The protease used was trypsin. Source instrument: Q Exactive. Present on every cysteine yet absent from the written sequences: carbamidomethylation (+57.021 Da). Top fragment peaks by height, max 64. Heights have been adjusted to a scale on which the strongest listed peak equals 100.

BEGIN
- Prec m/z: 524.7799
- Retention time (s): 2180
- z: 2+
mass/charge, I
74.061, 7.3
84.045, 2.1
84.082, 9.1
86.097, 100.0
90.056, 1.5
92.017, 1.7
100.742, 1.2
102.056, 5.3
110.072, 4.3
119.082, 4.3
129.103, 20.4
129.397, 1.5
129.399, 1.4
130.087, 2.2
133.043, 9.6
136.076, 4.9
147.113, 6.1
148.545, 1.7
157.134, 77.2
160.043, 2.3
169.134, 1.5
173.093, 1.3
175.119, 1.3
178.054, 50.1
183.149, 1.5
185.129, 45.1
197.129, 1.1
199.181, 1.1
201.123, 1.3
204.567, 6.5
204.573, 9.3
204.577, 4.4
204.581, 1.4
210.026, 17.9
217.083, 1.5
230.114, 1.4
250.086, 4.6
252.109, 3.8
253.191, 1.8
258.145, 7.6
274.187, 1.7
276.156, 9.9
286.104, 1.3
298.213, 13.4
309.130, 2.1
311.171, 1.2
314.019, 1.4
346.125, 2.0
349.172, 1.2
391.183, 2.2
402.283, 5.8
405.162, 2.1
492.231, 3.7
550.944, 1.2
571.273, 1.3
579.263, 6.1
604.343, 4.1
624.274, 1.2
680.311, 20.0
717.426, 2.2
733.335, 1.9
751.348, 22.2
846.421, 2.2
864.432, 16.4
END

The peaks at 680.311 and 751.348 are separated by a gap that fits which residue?
Measured gap 71.037 versus residue mass 71.037: a match to alanine (A).

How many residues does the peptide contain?
Residue count: 10.

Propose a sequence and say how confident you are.
  ALLATSTDEK 99%

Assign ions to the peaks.
74.061 → immonium T
84.045 → immonium E-H2O
84.082 → immonium K-NH3
86.097 → immonium L/I
102.056 → immonium E
129.103 → y1-H2O
130.087 → y1-NH3
147.113 → y1
157.134 → a2
173.093 → int AT
185.129 → b2
217.083 → int TD
258.145 → y2-H2O
276.156 → y2
298.213 → b3
346.125 → int TDE
391.183 → y3
405.162 → int TSTD
492.231 → y4
579.263 → y5
680.311 → y6
733.335 → y7-H2O
751.348 → y7
846.421 → y8-H2O
864.432 → y8

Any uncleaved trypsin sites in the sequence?
Zero missed sites.

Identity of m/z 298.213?
m/z 298.213 is assigned as b3, that is, the first 3 residues (ALL), charge 1+.

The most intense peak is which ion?
The ion at m/z 86.097 is immonium L/I, corresponding to the immonium ion of leucine or isoleucine.